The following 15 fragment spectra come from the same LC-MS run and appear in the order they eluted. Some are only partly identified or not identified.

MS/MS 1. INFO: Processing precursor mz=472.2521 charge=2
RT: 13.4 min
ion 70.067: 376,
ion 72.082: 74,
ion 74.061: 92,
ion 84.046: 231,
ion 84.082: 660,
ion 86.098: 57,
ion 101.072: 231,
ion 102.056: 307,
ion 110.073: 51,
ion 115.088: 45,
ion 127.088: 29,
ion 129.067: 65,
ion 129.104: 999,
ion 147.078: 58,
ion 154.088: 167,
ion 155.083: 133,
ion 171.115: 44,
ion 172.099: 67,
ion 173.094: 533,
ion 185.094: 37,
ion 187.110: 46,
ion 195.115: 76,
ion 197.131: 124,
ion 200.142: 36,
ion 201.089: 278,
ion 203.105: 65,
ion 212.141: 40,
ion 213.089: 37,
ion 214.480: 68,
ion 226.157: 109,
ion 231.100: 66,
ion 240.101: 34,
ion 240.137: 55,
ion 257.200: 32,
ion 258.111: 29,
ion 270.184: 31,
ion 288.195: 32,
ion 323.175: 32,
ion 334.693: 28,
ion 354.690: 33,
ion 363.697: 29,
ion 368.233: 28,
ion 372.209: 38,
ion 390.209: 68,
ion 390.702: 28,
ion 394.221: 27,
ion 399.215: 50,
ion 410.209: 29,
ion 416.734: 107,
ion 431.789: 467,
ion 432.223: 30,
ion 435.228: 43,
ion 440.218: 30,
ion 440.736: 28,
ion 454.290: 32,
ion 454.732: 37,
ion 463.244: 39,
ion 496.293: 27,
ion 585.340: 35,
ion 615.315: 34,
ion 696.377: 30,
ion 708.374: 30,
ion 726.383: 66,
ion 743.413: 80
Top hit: not identified

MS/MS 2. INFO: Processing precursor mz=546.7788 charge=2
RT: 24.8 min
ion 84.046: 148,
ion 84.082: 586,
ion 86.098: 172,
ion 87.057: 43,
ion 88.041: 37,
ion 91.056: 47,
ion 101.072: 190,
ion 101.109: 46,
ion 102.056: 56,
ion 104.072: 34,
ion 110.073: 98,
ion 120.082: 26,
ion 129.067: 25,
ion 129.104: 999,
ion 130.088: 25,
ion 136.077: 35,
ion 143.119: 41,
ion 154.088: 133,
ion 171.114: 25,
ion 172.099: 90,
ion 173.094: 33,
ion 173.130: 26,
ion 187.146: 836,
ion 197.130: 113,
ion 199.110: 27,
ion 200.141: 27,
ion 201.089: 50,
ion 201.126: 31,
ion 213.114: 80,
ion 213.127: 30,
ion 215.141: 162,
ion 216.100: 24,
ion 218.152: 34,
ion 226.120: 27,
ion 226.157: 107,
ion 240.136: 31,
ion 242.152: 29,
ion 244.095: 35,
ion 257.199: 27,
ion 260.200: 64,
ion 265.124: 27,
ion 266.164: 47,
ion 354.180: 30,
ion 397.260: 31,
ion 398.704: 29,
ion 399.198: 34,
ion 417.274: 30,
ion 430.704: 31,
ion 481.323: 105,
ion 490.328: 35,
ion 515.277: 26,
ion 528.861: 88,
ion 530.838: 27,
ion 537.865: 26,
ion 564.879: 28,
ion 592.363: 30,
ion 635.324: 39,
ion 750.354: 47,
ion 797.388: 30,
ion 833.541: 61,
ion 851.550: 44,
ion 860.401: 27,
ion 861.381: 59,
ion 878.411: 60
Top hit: TLQDKQNM[Oxidation]V
Estimated confidence: 0.99
Modified residues: oxidation on M8 | Matched intensity: 47% | Bonds covered: 4 of 8
Fragment assignments: y2+ = 265.124, y5+ = 635.324, y6+ = 750.354, y7+ = 878.411, b2+ = 215.141, y2-CH4SO+ = 201.126, y7-H2O+ = 860.401, y7-NH3+ = 861.381, y7-H2O++ = 430.704, b2-H2O+ = 197.130, a2+ = 187.146, Imm-Q-NH3 = 84.046, Imm-K-NH3 = 84.082, Imm-L/I = 86.098, Imm-N = 87.057, Imm-D = 88.041, Imm-Q = 101.072, Imm-K = 101.109

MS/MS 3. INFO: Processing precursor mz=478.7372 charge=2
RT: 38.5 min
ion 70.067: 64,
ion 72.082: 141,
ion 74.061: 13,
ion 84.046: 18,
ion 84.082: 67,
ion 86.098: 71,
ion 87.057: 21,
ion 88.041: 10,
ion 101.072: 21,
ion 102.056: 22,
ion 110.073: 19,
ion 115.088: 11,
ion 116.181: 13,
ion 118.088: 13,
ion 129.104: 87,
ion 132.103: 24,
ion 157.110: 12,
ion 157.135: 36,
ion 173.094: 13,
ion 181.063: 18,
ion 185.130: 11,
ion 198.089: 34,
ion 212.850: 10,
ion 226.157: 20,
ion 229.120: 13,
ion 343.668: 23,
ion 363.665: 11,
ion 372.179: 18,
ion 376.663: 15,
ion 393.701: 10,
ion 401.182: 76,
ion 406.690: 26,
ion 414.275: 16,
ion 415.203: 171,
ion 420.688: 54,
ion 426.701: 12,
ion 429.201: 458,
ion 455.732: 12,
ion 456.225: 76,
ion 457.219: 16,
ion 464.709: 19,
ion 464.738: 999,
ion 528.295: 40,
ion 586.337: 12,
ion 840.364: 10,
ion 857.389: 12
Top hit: SEPLDPAEV
Estimated confidence: 0.65
Fragment assignments: y1+ = 118.088, y4+ = 415.203, y2-H2O+ = 229.120, Imm-P = 70.067, Imm-V = 72.082, Imm-E-H2O = 84.046, Imm-L/I = 86.098, Imm-D = 88.041, Imm-E = 102.056

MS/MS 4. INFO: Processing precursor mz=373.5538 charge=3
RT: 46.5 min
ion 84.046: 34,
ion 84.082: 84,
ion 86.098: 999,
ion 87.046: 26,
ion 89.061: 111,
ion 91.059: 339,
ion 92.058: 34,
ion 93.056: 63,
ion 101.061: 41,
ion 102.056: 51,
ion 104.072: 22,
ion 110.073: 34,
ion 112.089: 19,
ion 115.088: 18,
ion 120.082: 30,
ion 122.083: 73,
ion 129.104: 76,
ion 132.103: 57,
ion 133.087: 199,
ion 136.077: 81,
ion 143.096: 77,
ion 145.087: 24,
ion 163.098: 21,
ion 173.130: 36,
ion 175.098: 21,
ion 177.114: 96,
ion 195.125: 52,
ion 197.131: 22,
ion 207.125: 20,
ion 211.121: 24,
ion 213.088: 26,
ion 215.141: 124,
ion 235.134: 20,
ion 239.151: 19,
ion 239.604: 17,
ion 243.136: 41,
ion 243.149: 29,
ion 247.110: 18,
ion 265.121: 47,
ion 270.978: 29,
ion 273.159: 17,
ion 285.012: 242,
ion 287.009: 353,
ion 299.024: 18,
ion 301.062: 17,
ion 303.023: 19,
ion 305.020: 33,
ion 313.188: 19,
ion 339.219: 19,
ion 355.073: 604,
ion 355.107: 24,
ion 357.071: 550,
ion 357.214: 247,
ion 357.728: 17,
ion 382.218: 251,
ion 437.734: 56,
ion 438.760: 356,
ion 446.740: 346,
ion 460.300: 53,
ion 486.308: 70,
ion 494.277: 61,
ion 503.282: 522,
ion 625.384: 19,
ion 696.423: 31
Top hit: IEYARPTRL
Estimated confidence: 0.95
Modified residues: none | Matched intensity: 35% | Bonds covered: 4 of 8
Fragment assignments: y1+ = 132.103, y4+ = 486.308, y7++ = 438.760, y8++ = 503.282, b2+ = 243.136, b8++ = 494.277, y5-NH3+ = 625.384, y6-NH3+ = 696.423, a2+ = 215.141, Imm-E-H2O = 84.046, Imm-L/I = 86.098, Imm-E = 102.056, Imm-R-NH3 = 112.089, Imm-Y = 136.077

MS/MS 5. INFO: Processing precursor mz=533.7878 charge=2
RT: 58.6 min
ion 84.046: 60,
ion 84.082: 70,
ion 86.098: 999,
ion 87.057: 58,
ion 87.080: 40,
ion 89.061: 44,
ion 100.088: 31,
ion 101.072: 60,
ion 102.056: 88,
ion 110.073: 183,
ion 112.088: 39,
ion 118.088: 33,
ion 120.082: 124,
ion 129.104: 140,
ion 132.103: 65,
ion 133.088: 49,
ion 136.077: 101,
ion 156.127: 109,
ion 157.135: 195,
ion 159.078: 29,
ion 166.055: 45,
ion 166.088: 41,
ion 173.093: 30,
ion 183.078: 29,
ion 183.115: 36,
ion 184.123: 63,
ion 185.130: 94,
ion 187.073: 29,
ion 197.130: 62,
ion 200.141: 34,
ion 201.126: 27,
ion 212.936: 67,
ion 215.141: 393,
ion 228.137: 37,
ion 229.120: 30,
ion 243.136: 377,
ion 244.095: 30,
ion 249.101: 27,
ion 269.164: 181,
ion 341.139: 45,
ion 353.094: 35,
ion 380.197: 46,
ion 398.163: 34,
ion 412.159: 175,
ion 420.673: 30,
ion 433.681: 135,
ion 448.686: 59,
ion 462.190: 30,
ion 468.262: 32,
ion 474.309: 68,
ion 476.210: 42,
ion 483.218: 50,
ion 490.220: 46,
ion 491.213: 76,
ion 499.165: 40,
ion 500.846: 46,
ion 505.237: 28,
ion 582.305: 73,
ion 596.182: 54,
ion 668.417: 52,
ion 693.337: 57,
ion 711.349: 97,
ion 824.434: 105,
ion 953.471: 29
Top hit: IEIENAQHL
Estimated confidence: 0.99
Modified residues: none | Matched intensity: 52% | Bonds covered: 7 of 8
Fragment assignments: y1+ = 132.103, y2+ = 269.164, y4+ = 468.262, y5+ = 582.305, y6+ = 711.349, y7+ = 824.434, y8+ = 953.471, b2+ = 243.136, y3-NH3+ = 380.197, y6-H2O+ = 693.337, a2+ = 215.141, EN internal = 244.095, Imm-E-H2O = 84.046, Imm-L/I = 86.098, Imm-N = 87.057, Imm-Q = 101.072, Imm-E = 102.056, Imm-H = 110.073

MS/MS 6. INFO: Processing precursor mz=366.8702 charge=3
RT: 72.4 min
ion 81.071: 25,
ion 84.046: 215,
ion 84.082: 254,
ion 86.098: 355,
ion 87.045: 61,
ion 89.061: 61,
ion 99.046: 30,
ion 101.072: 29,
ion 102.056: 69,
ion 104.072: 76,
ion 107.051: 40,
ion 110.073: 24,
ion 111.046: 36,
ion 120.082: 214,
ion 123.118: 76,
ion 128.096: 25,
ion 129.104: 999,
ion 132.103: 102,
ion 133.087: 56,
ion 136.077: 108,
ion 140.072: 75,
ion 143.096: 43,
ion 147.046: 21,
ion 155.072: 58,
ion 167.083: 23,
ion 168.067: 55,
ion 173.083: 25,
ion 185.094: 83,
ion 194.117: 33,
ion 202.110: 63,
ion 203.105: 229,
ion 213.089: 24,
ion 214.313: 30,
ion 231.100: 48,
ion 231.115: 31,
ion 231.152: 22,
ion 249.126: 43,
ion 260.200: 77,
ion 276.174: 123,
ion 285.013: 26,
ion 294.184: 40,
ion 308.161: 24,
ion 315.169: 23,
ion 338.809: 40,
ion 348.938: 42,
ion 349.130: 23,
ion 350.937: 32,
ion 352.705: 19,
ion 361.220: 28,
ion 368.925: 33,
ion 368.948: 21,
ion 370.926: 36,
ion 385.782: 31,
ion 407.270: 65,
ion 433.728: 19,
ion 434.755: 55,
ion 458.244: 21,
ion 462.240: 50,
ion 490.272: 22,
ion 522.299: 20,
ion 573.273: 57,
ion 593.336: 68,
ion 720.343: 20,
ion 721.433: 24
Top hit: TEFKADFKL
Estimated confidence: 0.99
Modified residues: none | Matched intensity: 41% | Bonds covered: 7 of 8
Fragment assignments: y1+ = 132.103, y2+ = 260.200, y3+ = 407.270, y4+ = 522.299, y5+ = 593.336, y6+ = 721.433, y6++ = 361.220, y7++ = 434.755, b2+ = 231.100, y6-NH3++ = 352.705, y8-H2O++ = 490.272, b2-H2O+ = 213.089, a2+ = 203.105, KAD internal = 315.169, FKAD internal = 462.240, Imm-E-H2O = 84.046, Imm-K-NH3 = 84.082, Imm-L/I = 86.098, Imm-E = 102.056, Imm-F = 120.082

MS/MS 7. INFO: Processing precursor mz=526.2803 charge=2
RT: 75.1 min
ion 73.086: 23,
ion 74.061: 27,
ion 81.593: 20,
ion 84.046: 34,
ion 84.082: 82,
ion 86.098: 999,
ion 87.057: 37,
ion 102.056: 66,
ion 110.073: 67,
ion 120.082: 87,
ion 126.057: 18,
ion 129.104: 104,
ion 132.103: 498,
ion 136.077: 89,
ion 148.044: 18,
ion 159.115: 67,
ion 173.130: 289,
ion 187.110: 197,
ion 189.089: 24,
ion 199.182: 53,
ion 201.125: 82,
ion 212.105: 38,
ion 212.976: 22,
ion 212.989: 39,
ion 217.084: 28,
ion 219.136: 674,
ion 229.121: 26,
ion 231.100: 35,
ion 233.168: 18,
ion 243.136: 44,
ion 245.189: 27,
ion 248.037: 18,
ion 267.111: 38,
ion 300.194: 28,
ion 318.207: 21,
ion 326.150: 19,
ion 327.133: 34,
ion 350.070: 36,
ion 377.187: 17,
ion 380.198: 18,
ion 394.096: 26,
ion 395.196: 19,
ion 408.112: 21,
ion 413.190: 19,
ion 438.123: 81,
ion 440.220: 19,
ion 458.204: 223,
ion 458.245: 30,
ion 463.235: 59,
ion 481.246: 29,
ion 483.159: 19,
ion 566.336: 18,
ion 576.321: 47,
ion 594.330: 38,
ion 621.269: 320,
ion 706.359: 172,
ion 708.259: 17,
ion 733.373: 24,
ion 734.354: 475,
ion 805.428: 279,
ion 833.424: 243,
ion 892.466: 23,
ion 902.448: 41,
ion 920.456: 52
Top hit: REGDYIVSI
Estimated confidence: 0.90
Modified residues: none | Matched intensity: 68% | Bonds covered: 5 of 8
Fragment assignments: y1+ = 132.103, y2+ = 219.136, y3+ = 318.207, b4+ = 458.204, b5+ = 621.269, b6+ = 734.354, b7+ = 833.424, b8+ = 920.456, y2-H2O+ = 201.125, y3-H2O+ = 300.194, b3-NH3+ = 326.150, b8-H2O+ = 902.448, a6+ = 706.359, a8+ = 892.466, VS-CO internal = 159.115, VS internal = 187.110, Imm-E-H2O = 84.046, Imm-L/I = 86.098, Imm-E = 102.056, Imm-Y = 136.077
Likely co-fragmented peptide: HELTIPNNL, 2+, precursor 525.79. Ions: b2+ = 267.111, b3+ = 380.198, b4+ = 481.246, b5+ = 594.330, b7+ = 805.428

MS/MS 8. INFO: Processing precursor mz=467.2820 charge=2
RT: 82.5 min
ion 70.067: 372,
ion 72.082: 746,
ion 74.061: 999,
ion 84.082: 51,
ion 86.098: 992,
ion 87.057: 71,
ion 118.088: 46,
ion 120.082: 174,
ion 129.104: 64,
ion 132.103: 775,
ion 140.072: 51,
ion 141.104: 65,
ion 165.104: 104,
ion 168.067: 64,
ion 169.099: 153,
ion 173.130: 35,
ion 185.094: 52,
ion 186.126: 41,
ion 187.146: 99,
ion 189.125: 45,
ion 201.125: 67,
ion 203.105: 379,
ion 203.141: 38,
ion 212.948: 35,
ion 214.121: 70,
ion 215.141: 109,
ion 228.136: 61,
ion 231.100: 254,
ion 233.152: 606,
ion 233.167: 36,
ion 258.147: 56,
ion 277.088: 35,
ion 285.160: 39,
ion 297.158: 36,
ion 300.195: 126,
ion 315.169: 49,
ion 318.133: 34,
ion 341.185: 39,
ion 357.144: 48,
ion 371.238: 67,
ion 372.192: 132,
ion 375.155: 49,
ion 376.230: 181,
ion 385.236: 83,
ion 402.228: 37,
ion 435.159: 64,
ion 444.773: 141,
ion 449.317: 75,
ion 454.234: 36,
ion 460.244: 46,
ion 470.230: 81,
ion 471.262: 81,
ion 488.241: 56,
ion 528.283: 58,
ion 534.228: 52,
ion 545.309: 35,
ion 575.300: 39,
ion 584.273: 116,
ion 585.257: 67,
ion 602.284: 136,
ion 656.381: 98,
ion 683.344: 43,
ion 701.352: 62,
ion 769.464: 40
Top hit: no confident match

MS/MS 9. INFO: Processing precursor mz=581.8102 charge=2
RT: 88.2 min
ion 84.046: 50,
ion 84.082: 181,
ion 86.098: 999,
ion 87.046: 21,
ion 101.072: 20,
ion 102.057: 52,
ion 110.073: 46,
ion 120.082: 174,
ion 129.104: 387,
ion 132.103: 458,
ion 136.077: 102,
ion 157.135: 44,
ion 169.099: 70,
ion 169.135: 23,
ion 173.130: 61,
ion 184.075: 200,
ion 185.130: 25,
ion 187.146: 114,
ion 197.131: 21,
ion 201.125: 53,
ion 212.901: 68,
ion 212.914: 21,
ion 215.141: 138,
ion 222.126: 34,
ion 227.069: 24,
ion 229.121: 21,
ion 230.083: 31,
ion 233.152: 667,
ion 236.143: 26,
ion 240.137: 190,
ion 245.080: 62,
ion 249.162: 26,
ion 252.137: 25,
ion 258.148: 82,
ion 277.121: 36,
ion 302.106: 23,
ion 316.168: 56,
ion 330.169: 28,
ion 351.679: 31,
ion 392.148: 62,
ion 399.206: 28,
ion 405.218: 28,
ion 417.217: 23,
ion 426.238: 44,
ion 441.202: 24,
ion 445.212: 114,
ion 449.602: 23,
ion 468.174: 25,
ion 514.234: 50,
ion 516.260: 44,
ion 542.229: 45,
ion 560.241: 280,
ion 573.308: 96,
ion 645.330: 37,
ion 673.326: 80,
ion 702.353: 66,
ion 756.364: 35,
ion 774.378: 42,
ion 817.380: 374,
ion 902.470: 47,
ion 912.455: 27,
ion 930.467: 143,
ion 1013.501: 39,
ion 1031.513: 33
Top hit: KEPAFEDITL
Estimated confidence: 0.99
Modified residues: none | Matched intensity: 74% | Bonds covered: 7 of 9
Fragment assignments: y1+ = 132.103, y2+ = 233.152, b2+ = 258.148, b4+ = 426.238, b5+ = 573.308, b6+ = 702.353, b6++ = 351.679, b7+ = 817.380, b8+ = 930.467, b9+ = 1031.513, b9++ = 516.260, y2-H2O+ = 215.141, b2-H2O+ = 240.137, b8-H2O+ = 912.455, b9-H2O+ = 1013.501, a8+ = 902.470, PA internal = 169.099, DI-CO internal = 201.125, ED-H2O internal = 227.069, DI internal = 229.121, ED internal = 245.080, FE internal = 277.121, PAF internal = 316.168, DIT internal = 330.169, FED internal = 392.148, EPAF internal = 445.212, PAFED internal = 560.241, PAFEDI internal = 673.326, Imm-E-H2O = 84.046, Imm-K-NH3 = 84.082, Imm-L/I = 86.098, Imm-E = 102.057, Imm-F = 120.082

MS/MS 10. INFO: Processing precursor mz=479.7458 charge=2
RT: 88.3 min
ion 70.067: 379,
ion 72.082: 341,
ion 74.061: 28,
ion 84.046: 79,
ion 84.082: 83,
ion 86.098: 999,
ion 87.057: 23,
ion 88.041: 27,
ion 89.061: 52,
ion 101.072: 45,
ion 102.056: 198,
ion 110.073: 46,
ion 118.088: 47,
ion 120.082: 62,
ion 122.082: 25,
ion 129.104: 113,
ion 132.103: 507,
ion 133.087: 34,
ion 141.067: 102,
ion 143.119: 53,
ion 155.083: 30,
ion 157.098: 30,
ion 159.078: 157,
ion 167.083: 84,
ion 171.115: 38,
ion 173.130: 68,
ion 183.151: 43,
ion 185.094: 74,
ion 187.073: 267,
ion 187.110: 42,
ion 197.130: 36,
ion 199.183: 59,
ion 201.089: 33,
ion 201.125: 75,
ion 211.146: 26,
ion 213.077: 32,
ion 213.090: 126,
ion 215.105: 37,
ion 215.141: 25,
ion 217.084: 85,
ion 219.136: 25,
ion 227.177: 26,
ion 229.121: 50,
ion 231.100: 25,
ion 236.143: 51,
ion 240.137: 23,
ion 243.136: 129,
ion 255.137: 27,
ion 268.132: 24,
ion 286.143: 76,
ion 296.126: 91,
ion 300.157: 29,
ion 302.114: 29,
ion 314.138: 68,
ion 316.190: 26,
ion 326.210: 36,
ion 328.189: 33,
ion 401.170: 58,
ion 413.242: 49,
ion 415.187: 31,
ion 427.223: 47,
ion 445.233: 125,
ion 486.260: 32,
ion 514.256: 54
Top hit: GEVDLPSEL
Estimated confidence: 0.99
Modified residues: none | Matched intensity: 73% | Bonds covered: 5 of 8
Fragment assignments: y1+ = 132.103, y4+ = 445.233, b2+ = 187.073, b3+ = 286.143, b4+ = 401.170, b5+ = 514.256, y2-H2O+ = 243.136, y4-H2O+ = 427.223, b3-H2O+ = 268.132, a2+ = 159.078, a5+ = 486.260, PS-CO internal = 157.098, PS-H2O internal = 167.083, LP-CO internal = 183.151, PS internal = 185.094, VD-CO internal = 187.110, EV-CO internal = 201.125, LP internal = 211.146, VD internal = 215.105, SE internal = 217.084, EV internal = 229.121, PSE-H2O internal = 296.126, PSE internal = 314.138, VDL internal = 328.189, Imm-P = 70.067, Imm-V = 72.082, Imm-E-H2O = 84.046, Imm-L/I = 86.098, Imm-D = 88.041, Imm-E = 102.056

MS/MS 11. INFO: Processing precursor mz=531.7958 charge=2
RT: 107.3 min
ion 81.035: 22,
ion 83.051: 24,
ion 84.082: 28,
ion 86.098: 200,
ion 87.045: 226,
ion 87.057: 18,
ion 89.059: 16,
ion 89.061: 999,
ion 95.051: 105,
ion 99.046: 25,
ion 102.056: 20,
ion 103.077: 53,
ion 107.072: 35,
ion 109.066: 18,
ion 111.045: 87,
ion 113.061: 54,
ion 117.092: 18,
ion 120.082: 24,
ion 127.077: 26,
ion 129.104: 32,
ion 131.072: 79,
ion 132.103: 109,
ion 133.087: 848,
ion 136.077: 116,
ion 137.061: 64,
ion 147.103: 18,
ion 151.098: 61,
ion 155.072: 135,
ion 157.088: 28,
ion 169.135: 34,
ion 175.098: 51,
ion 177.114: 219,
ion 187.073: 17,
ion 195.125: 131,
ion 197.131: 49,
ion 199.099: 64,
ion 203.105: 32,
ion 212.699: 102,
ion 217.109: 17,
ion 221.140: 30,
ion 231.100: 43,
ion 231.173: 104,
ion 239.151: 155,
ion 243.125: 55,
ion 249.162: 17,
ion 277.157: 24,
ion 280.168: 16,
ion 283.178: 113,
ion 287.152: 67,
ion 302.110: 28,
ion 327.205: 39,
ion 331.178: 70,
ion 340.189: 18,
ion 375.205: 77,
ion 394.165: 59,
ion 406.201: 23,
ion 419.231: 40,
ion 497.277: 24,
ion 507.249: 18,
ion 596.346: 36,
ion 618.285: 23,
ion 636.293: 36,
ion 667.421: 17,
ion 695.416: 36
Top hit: TEYLEPVVL
Estimated confidence: 0.90
Modified residues: none | Matched intensity: 14% | Bonds covered: 6 of 8
Fragment assignments: y1+ = 132.103, y2+ = 231.173, b2+ = 231.100, b3+ = 394.165, b4+ = 507.249, b5+ = 636.293, b5-H2O+ = 618.285, a2+ = 203.105, Imm-L/I = 86.098, Imm-E = 102.056, Imm-Y = 136.077

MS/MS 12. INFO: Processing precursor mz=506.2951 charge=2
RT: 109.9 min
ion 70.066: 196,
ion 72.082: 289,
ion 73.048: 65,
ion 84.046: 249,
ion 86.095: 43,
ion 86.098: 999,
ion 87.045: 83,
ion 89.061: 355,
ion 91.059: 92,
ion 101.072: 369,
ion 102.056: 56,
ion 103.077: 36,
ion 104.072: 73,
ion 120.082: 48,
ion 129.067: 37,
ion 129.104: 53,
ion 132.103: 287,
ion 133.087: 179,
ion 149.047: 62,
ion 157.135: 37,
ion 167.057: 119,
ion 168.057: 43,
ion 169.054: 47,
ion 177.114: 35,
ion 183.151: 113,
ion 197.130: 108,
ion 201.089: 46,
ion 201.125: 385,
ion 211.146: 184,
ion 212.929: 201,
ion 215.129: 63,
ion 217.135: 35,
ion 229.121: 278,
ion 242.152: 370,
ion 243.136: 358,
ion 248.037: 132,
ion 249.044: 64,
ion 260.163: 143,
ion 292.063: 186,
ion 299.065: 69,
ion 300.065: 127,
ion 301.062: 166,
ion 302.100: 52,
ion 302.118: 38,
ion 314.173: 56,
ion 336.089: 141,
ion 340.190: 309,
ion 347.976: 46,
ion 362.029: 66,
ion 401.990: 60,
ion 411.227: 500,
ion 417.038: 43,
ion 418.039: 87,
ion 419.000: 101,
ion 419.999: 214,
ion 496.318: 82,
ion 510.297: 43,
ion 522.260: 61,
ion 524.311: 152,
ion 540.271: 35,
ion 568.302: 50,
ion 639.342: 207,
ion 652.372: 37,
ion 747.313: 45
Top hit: VEPLEAIQL
Estimated confidence: 0.90
Modified residues: none | Matched intensity: 57% | Bonds covered: 5 of 8
Fragment assignments: y1+ = 132.103, y2+ = 260.163, b2+ = 229.121, b5+ = 568.302, b6+ = 639.342, y2-H2O+ = 242.152, y2-NH3+ = 243.136, a2+ = 201.125, LEA internal = 314.173, EPL internal = 340.190, PLEA internal = 411.227, PLEAI internal = 524.311, PLEAIQ internal = 652.372, Imm-P = 70.066, Imm-V = 72.082, Imm-E-H2O = 84.046, Imm-L/I = 86.098, Imm-Q = 101.072, Imm-E = 102.056

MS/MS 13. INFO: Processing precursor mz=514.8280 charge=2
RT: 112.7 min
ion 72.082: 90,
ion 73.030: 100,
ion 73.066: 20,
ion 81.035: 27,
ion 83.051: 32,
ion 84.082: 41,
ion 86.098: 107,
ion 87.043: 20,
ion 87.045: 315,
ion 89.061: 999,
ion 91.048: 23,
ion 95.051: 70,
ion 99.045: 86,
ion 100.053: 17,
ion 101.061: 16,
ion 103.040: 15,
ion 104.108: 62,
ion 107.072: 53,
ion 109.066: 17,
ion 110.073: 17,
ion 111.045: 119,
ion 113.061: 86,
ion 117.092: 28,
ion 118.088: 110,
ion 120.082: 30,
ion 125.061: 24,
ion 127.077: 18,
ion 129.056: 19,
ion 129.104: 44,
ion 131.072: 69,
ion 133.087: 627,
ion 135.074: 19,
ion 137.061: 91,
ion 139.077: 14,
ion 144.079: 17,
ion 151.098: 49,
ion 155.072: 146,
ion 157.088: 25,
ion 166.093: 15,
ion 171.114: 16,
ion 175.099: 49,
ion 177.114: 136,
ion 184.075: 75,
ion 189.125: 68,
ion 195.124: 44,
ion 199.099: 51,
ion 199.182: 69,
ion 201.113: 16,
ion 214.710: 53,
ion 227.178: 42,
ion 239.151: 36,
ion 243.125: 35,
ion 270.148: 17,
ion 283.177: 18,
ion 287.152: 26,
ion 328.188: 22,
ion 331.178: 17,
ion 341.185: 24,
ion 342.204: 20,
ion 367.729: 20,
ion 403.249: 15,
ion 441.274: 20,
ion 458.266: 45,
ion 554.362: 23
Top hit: no peptide assigned

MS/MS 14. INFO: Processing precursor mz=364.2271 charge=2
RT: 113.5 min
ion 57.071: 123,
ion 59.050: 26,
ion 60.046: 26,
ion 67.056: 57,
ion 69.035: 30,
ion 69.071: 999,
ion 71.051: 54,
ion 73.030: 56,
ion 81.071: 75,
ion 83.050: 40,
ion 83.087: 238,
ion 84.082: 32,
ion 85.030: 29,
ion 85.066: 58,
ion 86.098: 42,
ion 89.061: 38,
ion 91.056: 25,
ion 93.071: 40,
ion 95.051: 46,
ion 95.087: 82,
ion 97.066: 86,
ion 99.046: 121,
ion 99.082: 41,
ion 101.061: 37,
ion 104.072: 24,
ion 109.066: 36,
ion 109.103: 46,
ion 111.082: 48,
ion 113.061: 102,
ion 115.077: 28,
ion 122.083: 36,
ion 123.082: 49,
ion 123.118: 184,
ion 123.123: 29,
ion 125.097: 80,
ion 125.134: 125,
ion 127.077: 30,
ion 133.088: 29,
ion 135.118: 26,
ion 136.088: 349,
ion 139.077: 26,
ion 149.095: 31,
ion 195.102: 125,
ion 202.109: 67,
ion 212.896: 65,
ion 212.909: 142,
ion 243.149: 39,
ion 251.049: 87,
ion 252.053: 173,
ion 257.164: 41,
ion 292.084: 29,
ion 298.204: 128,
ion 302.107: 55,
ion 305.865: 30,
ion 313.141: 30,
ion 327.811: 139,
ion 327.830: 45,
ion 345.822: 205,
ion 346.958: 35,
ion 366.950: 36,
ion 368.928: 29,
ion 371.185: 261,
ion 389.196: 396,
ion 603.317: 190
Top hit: unassigned

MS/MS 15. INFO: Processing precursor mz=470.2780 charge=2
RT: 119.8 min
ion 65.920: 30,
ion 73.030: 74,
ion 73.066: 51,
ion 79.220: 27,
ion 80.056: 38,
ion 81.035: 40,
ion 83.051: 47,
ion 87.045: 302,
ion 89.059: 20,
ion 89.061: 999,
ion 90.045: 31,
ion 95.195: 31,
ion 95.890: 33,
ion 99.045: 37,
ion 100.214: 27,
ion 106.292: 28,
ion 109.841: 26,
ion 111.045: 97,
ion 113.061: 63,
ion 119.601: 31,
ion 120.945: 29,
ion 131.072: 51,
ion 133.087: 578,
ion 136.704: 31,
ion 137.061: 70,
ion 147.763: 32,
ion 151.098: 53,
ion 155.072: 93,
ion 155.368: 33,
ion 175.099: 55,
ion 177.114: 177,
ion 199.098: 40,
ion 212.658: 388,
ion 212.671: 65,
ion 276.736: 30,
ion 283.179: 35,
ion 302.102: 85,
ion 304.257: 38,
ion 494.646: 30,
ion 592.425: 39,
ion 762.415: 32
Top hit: no peptide assigned

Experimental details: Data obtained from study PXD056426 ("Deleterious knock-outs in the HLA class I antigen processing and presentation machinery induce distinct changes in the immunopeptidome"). The origin of the sample is Homo sapiens. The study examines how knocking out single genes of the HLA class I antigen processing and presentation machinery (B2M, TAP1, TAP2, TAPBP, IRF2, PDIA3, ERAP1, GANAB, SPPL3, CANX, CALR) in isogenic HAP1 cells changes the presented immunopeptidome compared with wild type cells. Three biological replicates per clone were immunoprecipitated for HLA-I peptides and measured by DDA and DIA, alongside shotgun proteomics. Sample conditions: strain: HAP1; material: cultured cells; extract: HLA class I immunopeptides (W6/32 immunoprecipitation). The peptides under study were measured in the absence of a protease digestion step. How were the spectra acquired? On Q Exactive HF, using HCD.